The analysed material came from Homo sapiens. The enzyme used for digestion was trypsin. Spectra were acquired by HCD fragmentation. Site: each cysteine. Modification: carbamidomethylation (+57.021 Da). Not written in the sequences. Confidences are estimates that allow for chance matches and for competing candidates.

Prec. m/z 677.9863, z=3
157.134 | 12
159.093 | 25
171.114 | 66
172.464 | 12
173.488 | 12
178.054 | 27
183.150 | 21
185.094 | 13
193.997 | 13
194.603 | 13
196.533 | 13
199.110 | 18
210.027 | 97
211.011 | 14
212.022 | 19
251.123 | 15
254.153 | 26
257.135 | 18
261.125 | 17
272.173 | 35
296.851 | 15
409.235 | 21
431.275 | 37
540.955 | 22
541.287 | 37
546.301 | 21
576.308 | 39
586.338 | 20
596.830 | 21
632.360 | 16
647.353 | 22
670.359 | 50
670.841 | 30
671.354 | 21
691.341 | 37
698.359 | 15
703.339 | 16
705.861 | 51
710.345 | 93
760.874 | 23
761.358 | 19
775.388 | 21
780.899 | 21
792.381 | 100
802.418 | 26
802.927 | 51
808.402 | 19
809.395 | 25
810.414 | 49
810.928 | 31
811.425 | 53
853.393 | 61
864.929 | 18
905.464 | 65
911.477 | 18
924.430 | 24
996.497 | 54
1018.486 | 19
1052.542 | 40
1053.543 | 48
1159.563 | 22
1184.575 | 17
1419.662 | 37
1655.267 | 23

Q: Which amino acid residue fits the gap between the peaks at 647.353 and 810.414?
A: A residue mass of 163.063, that of tyrosine (Y), matches the observed gap of 163.061.

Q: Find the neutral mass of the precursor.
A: The value is 2030.937 Da, the product of (m/z − 1.00728) and 3.

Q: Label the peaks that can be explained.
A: 159.093 imm. W, 431.275 y3, 546.301 y4, 647.353 y5, 710.345 b7, 760.874 y11²⁺, 809.395 y12²⁺, 810.414 y6, 996.497 y7, 1159.563 y8, 1419.662 y10

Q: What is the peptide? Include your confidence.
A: EGIDPTPYYWYTDQRK
Confidence in the match: very high
Not ruled out: none in contention

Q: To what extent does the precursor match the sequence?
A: From the calculated m/z, 677.9864, an error of -0.2 ppm follows.